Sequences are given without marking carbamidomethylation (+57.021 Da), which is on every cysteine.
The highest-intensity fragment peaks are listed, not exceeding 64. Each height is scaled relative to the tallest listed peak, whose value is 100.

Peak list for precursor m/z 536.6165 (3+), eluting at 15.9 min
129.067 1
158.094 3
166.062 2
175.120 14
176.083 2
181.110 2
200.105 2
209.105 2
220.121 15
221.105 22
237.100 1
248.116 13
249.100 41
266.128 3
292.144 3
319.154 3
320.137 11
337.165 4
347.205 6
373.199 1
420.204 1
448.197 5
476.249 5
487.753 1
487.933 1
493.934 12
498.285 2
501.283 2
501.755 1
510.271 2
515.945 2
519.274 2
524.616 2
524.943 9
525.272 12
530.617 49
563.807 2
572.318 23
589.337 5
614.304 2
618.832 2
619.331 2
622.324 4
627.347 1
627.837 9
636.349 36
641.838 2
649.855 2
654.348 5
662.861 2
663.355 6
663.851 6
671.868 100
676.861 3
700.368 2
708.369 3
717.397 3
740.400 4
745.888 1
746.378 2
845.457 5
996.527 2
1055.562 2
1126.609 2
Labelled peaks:
y1 +R	175.120
y3 +TA	347.205
y4 +E	476.249
y5 +L	589.337
y6 +Q	717.397
y7 +Q	845.457
y8^2 +R	501.283
y10^2 +AA	572.318
y11^2 +Q	636.349
y12^2 +A	671.868
y13^2 +H	740.400
y13^3	493.934
b2 +QH	266.128
b3 +A	337.165
b9^2	510.271
y1-NH3	158.094
y6-NH3	700.368
y9-NH3	1055.562
y10-NH3	1126.609
y10-NH3^2	563.807
y11-H2O^2	627.347
y11-NH3^2	627.837
y12-H2O^2	662.861
y12-NH3^2	663.355
b2-H2O	248.116
b2-NH3	249.100
b3-H2O	319.154
b3-NH3	320.137
b4-NH3	448.197
b7-NH3	746.378
b7-H2O^2	373.199
b9-NH3^2	501.755
b11-H2O^2	622.324
b13-H2O^2	708.369
precursor-H2O^3	530.617
internal HA-CO	181.110
internal AQ	200.105
internal HA	209.105
y12-NH3^2 13C	663.851
Best candidate: QHAQAARQQLETAR
Confidence: 99%
Modified residues: none
Elemental formula: C65H110N26O22
Error: -0.7 ppm
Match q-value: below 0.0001
Measured neutral mass: 1606.828 Da

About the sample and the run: Digestion: trypsin. MS instrument: Orbitrap Exploris 480 | fragmentation: HCD.